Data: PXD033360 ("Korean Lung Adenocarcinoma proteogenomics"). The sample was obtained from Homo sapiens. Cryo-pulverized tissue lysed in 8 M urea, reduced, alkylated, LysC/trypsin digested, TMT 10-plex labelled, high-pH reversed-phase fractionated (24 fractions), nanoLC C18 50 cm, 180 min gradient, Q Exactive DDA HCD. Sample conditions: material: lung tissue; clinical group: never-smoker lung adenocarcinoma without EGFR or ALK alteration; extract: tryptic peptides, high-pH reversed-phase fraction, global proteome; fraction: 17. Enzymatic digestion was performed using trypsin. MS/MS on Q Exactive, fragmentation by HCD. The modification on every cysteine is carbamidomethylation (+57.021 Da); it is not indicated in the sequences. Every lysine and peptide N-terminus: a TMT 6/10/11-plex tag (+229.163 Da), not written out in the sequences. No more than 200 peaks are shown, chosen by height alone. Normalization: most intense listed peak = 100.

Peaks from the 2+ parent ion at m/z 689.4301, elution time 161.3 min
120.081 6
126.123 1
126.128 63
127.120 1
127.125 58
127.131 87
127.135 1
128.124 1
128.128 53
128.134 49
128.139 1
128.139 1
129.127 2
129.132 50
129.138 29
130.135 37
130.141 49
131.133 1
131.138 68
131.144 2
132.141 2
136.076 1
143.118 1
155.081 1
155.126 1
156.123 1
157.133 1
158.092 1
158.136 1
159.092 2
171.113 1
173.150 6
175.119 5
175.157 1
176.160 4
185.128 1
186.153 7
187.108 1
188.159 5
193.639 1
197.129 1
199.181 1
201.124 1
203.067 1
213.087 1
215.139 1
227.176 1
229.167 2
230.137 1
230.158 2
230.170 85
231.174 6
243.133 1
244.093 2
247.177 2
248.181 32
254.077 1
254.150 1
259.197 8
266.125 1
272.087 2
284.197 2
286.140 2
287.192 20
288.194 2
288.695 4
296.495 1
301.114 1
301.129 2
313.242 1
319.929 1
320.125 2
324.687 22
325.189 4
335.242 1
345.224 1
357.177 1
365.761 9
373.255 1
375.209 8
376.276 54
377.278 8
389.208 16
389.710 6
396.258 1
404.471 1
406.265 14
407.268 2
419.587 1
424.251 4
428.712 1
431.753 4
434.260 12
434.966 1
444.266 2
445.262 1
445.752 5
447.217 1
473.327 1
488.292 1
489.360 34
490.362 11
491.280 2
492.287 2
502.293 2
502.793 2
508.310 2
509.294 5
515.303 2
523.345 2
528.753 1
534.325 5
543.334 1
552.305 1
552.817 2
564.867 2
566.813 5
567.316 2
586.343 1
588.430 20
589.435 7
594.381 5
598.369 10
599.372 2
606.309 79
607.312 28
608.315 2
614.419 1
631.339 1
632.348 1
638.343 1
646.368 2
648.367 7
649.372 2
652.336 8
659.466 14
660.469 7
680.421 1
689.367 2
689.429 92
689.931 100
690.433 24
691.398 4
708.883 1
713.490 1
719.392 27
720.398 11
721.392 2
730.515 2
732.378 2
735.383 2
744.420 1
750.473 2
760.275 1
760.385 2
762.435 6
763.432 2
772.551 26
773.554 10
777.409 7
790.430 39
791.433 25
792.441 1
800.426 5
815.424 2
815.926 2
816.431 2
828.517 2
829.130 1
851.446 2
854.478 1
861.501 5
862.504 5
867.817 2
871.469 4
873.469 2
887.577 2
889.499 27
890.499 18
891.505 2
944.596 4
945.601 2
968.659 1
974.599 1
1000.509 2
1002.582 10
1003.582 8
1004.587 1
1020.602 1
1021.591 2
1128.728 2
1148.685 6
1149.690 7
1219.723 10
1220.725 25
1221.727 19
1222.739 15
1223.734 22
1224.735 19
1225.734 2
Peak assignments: y1 +K (376.276), y2 +L (489.360), y3 +V (588.430), y4 +A (659.466), y5 +L (772.551), y6 +D (887.577), y7 +G (944.596), b1 +G (287.192), b2 +F (434.260), b3 +G (491.280), b4 +D (606.309), b5 +L (719.392), b6 +A (790.430), b7 +V (889.499), b8 +L (1002.582), a1 (259.197), a2 (406.265), a5 (691.398), a6 (762.435), a7 (861.501), p-H2O 2+ (680.421), p 2+ (689.429), internal-AV-CO (143.118), internal-LA-CO (157.133), internal-AV (171.113), internal-LA (185.128), internal-LAV (284.197), internal-GDL (286.140), internal-FGD (320.125), internal-GDLA (357.177), imm. F (120.081), whole tag (230.170), reporter ion (126.123), reporter ion (126.128), reporter ion (127.120), reporter ion (127.125), reporter ion (127.131), reporter ion (127.135), reporter ion (128.124), reporter ion (128.128), reporter ion (128.134), reporter ion (128.139), reporter ion (128.139), reporter ion (129.127), reporter ion (129.132), reporter ion (129.138), reporter ion (130.135), reporter ion (130.141), reporter ion (131.133), reporter ion (131.138), reporter ion (131.144), reporter ion iso1 (132.141), whole tag iso1 (231.174), b1 iso1 (288.194), y1 iso1 (377.278), a2 iso1 (407.268), y2 iso1 (490.362), y3 iso1 (589.435), b4 iso1 (607.312), b4 iso2 (608.315), y4 iso1 (660.469), p 2+ iso1 (689.931), p 2+ iso2 (690.433), b5 iso1 (720.398), a6 iso1 (763.432), y5 iso1 (773.554), b6 iso1 (791.433), b6 iso2 (792.441), a7 iso1 (862.504), b7 iso1 (890.499), b7 iso2 (891.505), y7 iso1 (945.601), b8 iso1 (1003.582), b8 iso2 (1004.587)
Potential peptides:
  GFGDLAVLK	almost certain, 99%
PTMs: only the fixed ones
Chemical formula: C59[13C]8H110N12[15N]2O16
Precursor mass error: +1.7 ppm
Cleavages seen: 8 of 8
Precursor neutral mass: 1376.846 Da
Stretches of unproven order: none